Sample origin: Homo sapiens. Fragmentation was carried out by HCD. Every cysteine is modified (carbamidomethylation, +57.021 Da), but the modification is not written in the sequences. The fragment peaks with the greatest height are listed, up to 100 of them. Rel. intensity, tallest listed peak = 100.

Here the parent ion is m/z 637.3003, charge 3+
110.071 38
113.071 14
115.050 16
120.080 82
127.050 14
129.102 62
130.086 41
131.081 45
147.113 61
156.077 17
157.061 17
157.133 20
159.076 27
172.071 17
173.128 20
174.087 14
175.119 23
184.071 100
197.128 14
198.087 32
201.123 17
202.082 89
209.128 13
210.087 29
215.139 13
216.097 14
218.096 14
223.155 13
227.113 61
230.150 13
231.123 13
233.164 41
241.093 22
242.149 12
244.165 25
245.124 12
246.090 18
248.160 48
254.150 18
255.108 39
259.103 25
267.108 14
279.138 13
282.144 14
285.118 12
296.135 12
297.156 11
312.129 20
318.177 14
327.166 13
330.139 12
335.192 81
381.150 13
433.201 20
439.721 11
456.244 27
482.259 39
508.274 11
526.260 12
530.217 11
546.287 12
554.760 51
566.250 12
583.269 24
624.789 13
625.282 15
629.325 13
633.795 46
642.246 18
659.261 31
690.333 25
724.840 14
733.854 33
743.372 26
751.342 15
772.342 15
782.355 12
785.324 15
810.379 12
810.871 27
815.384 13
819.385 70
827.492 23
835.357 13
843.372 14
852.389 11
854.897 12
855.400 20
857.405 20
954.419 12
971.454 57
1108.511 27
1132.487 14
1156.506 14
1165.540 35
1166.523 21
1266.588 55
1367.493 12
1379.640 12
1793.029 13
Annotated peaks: 184.071 [b3-H2O]; 202.082 [b3]; 120.080 [immonium F]; 335.192 [y3]; 819.385 [y15++]; 129.102 [y1-H2O]; 147.113 [y1]; 971.454 [y8]; 1266.588 [y11]; 554.760 [y9++]; 248.160 [y2]; 633.795 [y11++]; 131.081 [int SA-CO]; 130.086 [y1-NH3]; 482.259 [y4]; 255.108 [b4-H2O]; 110.071 [immonium H]; 1165.540 [y10]; 733.854 [y13++]; 198.087 [int GSA-H2O]; 1108.511 [y9]; 810.871 [y15-NH3++]; 159.076 [int SA]; 743.372 [y6]; 259.103 [int GNS]; 690.333 [y12++]; 583.269 [y10++]; 241.093 [int GNS-H2O]; 312.129 [b5-H2O]; 857.405 [y7]; 173.128 [int SL-CO]; 855.400 [y16++ isotope]; 172.071 [int GN]; 201.123 [int SL]; 115.050 [b2]; 625.282 [y11-NH3++]; 724.840 [y13-H2O++]; 216.097 [int GSA]; 174.087 [a3]; 197.128 [int LT-H2O]; 230.150 [y2-H2O]; 624.789 [y11-H2O++]; 629.325 [y5]; 215.139 [int LT]; 782.355 [y14-NH3++]; 330.139 [b5]; 854.897 [y16++]; 296.135 [int TGH]; 810.379 [y15-H2O++]; 954.419 [y8-NH3]
Top candidate: GGSAGNSLTGHNNNFFSTK
P(correct): 99%
Chemical formula: C80H120N26O29
Calculated mass: 1908.8715 Da
Intensity explained: 66%
Source protein: Ficolin-1 (FCN1, O00602)
Residues: 241-259
Protein's organism: Homo sapiens
Order not shown by the fragments: none